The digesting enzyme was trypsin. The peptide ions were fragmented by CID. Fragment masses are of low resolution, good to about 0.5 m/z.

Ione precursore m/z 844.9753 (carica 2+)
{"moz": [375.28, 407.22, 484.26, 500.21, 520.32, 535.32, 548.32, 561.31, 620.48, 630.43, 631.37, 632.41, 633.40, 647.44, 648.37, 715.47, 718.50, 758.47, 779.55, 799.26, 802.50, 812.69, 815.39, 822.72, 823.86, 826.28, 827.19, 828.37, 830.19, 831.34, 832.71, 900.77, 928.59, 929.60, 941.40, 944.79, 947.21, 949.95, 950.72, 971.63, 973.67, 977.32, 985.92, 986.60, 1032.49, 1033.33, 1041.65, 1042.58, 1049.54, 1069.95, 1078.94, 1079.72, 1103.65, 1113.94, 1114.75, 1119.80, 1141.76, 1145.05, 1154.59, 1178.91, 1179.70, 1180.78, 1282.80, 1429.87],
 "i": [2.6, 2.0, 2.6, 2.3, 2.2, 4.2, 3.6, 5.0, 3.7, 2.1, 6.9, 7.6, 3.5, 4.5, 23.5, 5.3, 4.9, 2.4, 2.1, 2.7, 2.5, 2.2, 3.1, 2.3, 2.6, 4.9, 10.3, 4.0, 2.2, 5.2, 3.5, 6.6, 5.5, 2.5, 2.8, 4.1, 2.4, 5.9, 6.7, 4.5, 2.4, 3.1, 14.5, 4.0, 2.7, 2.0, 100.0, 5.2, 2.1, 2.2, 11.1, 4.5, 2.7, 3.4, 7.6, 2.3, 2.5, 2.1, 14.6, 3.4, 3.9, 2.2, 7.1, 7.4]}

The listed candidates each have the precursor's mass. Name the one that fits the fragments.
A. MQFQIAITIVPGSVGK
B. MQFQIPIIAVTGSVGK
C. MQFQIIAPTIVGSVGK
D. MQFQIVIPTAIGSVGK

The answer is B. Per candidate, the matched b and y ions number 10 for A, 16 for B, 12 for C and 10 for D.

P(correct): 99%
Fragment assignments:
407.22 b3
535.32 b4
548.32 y6
631.37 b5-NH3
647.44 y7
648.37 b5
715.47 y14++
718.50 y8
779.55 y15++
971.63 b8
1041.65 y11
1042.58 b9
1141.76 b10
1154.59 y12
1429.87 y14